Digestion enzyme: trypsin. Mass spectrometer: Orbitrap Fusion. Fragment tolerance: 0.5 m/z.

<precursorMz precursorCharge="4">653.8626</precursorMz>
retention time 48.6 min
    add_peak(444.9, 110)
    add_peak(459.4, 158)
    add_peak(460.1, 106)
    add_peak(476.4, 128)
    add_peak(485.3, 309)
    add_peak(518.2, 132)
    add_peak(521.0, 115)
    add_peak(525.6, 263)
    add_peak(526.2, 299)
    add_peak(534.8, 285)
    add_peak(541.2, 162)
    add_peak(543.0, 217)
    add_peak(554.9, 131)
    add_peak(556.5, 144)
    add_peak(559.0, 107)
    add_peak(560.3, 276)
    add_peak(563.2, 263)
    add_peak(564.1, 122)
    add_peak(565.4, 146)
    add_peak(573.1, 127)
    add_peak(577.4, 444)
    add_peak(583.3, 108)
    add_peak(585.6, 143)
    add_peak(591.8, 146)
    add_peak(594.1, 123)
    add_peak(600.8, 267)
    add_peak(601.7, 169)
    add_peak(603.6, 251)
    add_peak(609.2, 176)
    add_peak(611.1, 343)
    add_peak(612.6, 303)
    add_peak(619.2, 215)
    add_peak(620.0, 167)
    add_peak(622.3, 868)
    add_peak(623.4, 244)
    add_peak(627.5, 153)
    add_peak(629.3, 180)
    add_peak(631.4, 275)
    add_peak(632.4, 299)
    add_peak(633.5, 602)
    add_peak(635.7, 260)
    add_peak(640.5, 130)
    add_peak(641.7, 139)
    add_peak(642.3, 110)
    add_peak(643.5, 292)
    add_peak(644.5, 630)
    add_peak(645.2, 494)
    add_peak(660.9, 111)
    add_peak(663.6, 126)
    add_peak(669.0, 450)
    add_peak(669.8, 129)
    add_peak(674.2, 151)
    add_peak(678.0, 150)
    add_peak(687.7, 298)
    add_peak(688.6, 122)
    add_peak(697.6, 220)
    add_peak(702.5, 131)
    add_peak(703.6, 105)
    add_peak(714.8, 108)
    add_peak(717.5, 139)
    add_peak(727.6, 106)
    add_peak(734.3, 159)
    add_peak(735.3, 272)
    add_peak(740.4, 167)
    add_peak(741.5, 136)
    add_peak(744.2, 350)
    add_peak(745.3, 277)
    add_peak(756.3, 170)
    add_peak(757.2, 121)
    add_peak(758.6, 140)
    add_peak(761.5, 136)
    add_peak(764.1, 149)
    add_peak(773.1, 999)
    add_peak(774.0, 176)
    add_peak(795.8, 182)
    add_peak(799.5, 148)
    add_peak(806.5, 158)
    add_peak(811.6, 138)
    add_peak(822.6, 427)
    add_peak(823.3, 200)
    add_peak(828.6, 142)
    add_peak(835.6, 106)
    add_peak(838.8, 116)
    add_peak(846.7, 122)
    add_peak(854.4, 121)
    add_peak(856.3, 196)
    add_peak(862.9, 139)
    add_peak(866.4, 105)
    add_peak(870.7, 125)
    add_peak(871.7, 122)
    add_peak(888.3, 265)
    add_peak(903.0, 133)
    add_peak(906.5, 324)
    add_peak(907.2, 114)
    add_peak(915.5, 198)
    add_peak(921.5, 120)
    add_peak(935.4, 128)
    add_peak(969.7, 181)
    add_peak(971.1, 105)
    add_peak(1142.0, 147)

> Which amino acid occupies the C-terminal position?
Lysine [K].

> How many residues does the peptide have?
Its length is 26 residues.

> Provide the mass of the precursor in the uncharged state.
From (m/z − 1.00728) × 4 we get 2611.421 Da.

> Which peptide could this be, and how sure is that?
EVAKEEGLLVGISSGAALWAATQLAK [0.99]

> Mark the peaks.
mz,ion
459.4,y(4)
485.3,b(9)++
560.3,y(5)
631.4,y(6)
644.5,y(13)++
663.6,b(13)++
702.5,y(7)
744.2,y(15)++
773.1,y(16)++
806.5,b(17)++
822.6,y(17)++
856.3,b(8)
888.3,y(8)

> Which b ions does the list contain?
b8, b9, b13 and b17.

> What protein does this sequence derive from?
Cysteine synthase (B2M23_08270, A0AAC9QTX2), residues 257 to 282 (shared; other genes: 1).

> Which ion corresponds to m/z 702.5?
The peak at m/z 702.5 is assigned to y(7), which represents the last 7 residues (AATQLAK), charge 1+.